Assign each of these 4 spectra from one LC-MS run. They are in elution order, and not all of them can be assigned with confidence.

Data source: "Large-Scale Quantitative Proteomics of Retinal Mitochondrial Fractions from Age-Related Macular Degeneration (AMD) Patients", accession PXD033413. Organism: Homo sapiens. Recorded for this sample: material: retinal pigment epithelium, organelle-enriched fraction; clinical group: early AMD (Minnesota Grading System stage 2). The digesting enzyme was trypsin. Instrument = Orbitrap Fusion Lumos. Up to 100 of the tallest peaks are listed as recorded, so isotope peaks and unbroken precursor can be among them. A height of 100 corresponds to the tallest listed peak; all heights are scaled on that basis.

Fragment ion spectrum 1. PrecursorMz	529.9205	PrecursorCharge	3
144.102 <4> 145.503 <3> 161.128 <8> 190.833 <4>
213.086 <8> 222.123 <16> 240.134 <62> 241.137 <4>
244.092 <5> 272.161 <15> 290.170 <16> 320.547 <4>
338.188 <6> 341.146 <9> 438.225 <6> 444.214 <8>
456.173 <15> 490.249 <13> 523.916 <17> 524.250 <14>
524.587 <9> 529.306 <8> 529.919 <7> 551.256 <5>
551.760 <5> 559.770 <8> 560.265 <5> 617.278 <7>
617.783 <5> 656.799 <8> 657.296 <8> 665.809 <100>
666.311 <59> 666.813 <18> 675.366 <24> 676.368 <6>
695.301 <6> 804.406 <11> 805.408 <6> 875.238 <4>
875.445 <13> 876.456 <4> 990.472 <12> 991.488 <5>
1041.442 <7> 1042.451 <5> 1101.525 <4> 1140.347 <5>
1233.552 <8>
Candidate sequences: {"EKPDQDAEGKAEE[Methyl]K": 0.50, "EKPDQDAEGKAEEK[Methyl]": 0.35}
Fragment annotation, assuming the first: internal PD = 213.086 | b2-H2O = 240.134 | b2-H2O+i = 241.137 | internal DQ = 244.092 | y2-H2O = 272.161 | y2 = 290.170 | y6^2 = 338.188 | internal PDQ = 341.146 | y8^2 = 438.225 | internal PDQD = 456.173 | y4 = 490.249 | precursor-H2O^3 = 523.916 | precursor-H2O^3+i = 524.250 | precursor-H2O^3+2i = 524.587 | precursor^3 = 529.919 | y10-NH3^2 = 551.256 | y10-NH3^2+i = 551.760 | y10^2 = 559.770 | y11^2 = 617.278 | y11^2+i = 617.783 | y12-H2O^2 = 656.799 | y12-NH3^2 = 657.296 | y12^2 = 665.809 | y12^2+i = 666.311 | y12^2+2i = 666.813 | y6 = 675.366 | y6+i = 676.368 | b6-H2O = 695.301 | y7 = 804.406 | y7+i = 805.408 | y8 = 875.445 | y8+i = 876.456 | y9 = 990.472 | y11 = 1233.552

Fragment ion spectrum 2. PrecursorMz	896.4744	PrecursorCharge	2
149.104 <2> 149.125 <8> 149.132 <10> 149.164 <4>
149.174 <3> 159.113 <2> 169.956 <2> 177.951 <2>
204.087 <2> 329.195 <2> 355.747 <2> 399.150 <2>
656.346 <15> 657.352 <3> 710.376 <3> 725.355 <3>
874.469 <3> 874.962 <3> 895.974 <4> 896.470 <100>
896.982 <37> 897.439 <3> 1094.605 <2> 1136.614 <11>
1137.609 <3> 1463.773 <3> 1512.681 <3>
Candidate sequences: {"TARPGGGTPLLN[Deamidated]GAGPGAAR": 0.60}
Fragment annotation: b3 = 329.195 | y8 = 656.346 | y8+i = 657.352 | y12 = 1094.605 | b12 = 1136.614 | b12+i = 1137.609 | y17 = 1463.773

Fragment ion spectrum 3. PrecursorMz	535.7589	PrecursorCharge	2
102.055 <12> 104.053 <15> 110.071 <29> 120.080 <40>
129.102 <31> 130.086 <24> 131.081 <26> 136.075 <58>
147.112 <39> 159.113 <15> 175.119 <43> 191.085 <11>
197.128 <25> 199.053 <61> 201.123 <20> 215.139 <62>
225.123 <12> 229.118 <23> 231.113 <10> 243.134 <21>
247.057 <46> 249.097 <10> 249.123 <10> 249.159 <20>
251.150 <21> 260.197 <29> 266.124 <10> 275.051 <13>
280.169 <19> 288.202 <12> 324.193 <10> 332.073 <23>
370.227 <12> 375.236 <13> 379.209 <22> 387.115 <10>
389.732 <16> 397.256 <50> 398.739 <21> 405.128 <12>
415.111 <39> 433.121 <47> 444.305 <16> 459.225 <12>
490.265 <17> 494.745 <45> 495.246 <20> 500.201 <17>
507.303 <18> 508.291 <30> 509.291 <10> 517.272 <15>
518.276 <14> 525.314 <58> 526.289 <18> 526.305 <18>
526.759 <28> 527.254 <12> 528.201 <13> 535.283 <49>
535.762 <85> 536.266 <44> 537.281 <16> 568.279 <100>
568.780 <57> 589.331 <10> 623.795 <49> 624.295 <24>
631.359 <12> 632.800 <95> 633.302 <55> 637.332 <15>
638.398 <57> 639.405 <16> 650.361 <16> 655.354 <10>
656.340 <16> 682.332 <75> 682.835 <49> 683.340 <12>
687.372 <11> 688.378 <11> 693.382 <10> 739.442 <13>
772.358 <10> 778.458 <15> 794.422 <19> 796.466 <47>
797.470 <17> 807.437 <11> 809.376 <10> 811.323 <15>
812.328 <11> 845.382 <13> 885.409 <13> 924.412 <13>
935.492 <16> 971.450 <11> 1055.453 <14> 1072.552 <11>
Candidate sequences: {"C[Pyro-carbamidomethyl]MGTIQHLK": 0.75}
Fragment annotation: M immonium = 104.053 | H immonium = 110.071 | y1-H2O = 129.102 | y1-NH3 = 130.086 | y1 = 147.112 | a2 = 247.057 | y2 = 260.197 | b2 = 275.051 | b3 = 332.073 | y6^2 = 370.227 | internal IQH = 379.209 | y7-H2O^2 = 389.732 | y3 = 397.256 | y7^2 = 398.739 | a4 = 405.128 | b4-H2O = 415.111 | b4 = 433.121 | y4-H2O = 507.303 | y4-NH3 = 508.291 | y4-NH3+i = 509.291 | y4 = 525.314 | precursor-H2O^2 = 526.759 | precursor^2 = 535.762 | precursor^2+i = 536.266 | y5 = 638.398 | y5+i = 639.405 | y6 = 739.442 | y7-H2O = 778.458 | y7 = 796.466 | y7+i = 797.470 | b7 = 811.323 | b7+i = 812.328 | b8 = 924.412

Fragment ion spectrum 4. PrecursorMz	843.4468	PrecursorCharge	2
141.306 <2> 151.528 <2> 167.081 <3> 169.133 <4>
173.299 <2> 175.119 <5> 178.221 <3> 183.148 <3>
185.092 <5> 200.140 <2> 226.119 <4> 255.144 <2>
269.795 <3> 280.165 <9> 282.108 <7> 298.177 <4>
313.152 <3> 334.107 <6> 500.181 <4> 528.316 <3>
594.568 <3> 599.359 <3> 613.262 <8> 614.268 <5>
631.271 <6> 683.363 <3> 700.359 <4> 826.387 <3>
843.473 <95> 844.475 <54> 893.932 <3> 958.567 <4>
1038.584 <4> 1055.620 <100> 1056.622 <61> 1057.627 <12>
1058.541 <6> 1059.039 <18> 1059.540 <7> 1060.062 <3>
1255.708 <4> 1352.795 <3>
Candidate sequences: {"MSDPSIPSAATLINIR": 0.90}
Fragment annotation: internal PS-H2O = 167.081 | y1 = 175.119 | internal PS = 185.092 | internal PSI-H2O = 280.165 | internal PSI = 298.177 | b3 = 334.107 | b5-H2O = 500.181 | y10^2 = 528.316 | b6-H2O = 613.262 | b6-H2O+i = 614.268 | b6 = 631.271 | y9 = 958.567 | y10-NH3 = 1038.584 | y10 = 1055.620 | y10+i = 1056.622 | y10+2i = 1057.627 | y13 = 1352.795